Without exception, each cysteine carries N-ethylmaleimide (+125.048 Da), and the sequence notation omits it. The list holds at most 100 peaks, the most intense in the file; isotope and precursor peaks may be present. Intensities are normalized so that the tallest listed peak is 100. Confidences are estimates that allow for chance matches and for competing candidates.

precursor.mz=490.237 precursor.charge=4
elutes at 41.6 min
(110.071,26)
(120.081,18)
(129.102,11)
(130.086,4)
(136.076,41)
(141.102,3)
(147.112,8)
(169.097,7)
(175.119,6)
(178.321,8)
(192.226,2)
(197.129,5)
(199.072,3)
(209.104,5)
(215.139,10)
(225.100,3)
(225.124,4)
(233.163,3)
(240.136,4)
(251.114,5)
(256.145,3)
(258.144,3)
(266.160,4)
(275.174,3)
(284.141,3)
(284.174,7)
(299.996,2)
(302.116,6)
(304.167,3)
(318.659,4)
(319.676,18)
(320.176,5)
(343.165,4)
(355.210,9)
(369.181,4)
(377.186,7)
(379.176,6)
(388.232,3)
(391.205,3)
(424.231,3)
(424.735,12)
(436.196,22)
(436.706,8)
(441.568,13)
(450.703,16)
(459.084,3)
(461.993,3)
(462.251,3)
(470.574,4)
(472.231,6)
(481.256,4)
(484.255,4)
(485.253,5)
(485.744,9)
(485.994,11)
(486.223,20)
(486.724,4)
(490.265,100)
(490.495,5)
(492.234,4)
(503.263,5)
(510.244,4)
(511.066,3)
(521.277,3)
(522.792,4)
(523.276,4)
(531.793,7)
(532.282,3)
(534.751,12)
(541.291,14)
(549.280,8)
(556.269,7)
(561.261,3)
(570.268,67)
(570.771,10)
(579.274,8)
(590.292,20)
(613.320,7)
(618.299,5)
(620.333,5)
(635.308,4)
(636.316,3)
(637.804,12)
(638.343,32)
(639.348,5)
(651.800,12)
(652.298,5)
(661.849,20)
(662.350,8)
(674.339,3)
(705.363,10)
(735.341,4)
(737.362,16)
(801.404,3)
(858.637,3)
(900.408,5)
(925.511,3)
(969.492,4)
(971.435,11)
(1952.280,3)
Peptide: ESAADHGLHAPAYPWAHK
Certainty: 0.90
Other candidates: n/a
Formula: C89H124N26O25
Monoisotopic mass: 1956.9231 Da
Measured neutral mass: 1956.919 Da
Order not shown by the fragments: E1-A10, P11-A12
Marked peaks:
147.112 → y1
284.174 → y2
355.210 → y3
541.291 → y4
638.343 → y5
319.676 → y5++
801.404 → y6
969.492 → y8
485.253 → y8++
579.274 → b12++
129.102 → y1-H2O
130.086 → y1-NH3
523.276 → y4-H2O
199.072 → b2-H2O
900.408 → b9-H2O
450.703 → b9-H2O++
971.435 → b10-H2O
486.223 → b10-H2O++
534.751 → b11-H2O++
570.268 → b12-H2O++
651.800 → b13-H2O++
485.744 → parent-H2O++++
141.102 → int. AP-CO
169.097 → int. AP
209.104 → int. HA
240.136 → int. APA
256.145 → int. PW-CO
284.141 → int. PW
492.234 → int. PWAH
110.071 → Imm-H
136.076 → Imm-Y
320.176 → y5++ isotope
485.994 → parent-H2O++++ isotope
486.724 → b10-H2O++ isotope
570.771 → b12-H2O++ isotope
639.348 → y5 isotope
652.298 → b13-H2O++ isotope

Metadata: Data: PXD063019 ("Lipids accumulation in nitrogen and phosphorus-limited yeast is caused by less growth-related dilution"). The study covers Yarrowia lipolytica and Rhodotorula toruloides. Sample conditions: strain: IFO0880; material: cells; method: label-free data-dependent acquisition, Orbitrap Fusion Lumos. Peptides were produced with trypsin as the protease. Fragmentation type: HCD.